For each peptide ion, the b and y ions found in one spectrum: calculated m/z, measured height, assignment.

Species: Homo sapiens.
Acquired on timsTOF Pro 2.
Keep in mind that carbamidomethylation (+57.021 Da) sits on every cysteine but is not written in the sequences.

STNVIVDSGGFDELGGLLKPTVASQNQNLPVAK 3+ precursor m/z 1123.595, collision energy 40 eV
[
303.130: 720 b3
402.198: 957 b4
414.271: 452 y4
515.282: 914 b5
527.355: 301 y5
614.351: 796 b6
634.852: 226 y12^2
729.378: 108 b7
733.902: 667 y14^2
797.949: 624 y15^2
816.410: 624 b8
854.491: 108 y16^2
873.431: 237 b9
930.453: 269 b10
1024.597: 538 y20^2
1051.044: 645 b21^2
1100.578: 118 b22^2
1179.613: 258 b24^2
1248.677: 495 y24^2
1277.187: 398 y25^2
1320.703: 269 y26^2
1364.693: 247 b27^2
1378.217: 376 y27^2
1421.714: 1000 b28^2
1427.751: 344 y28^2
1434.675: 129 b14
1466.796: 108 y14
1478.257: 129 b29^2
1484.293: 258 y29^2
1491.696: 108 b15
1548.718: 258 b16
1611.836: 258 b32^2
]

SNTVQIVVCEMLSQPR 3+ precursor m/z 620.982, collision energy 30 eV
[
272.172: 586 y2
303.130: 103 b3
400.230: 181 y3
402.198: 362 b4
487.262: 1000 y4
530.257: 95 b5
600.346: 664 y5
643.341: 440 b6
731.387: 414 y6
742.409: 328 b7
841.478: 181 b8
860.429: 509 y7
1020.460: 405 y8
1130.551: 216 b10
1218.597: 95 y10
]

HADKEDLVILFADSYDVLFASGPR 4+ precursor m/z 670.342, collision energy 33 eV
[
329.193: 288 y3
374.211: 388 y7^2
416.225: 547 y4
454.727: 331 b8^2
487.262: 1000 y5
511.269: 417 b9^2
567.811: 317 b10^2
581.268: 230 b5
634.331: 784 y6
641.346: 568 b11^2
734.378: 705 b13^2
747.415: 525 y7
777.894: 173 b14^2
846.483: 252 y8
908.447: 273 b8
916.939: 180 b16^2
961.510: 302 y9
1021.531: 144 b9
1124.573: 259 y10
1134.615: 338 b10
1211.605: 72 y11
1281.684: 72 b11
1352.721: 302 b12
1467.748: 72 b13
]

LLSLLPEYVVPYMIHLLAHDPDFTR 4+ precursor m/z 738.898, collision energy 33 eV
[
227.175: 126 b2
314.207: 502 b3
423.235: 220 y3
427.292: 220 b4
444.204: 238 y7^2
536.265: 45 y9^2
540.376: 238 b5
592.807: 179 y10^2
635.315: 408 y5
661.336: 188 y11^2
717.878: 273 y12^2
750.342: 175 y6
766.471: 108 b7
783.398: 197 y13^2
864.930: 49 y14^2
887.401: 256 y7
913.456: 1000 y15^2
929.534: 126 b8
958.438: 99 y8
962.991: 435 y16^2
1012.525: 103 y17^2
1028.603: 144 b9
1071.522: 211 y9
1094.056: 179 y18^2
1127.671: 45 b10
1158.578: 354 y19^2
1207.104: 179 y20^2
1208.161: 220 b21^2
1321.665: 58 y11
]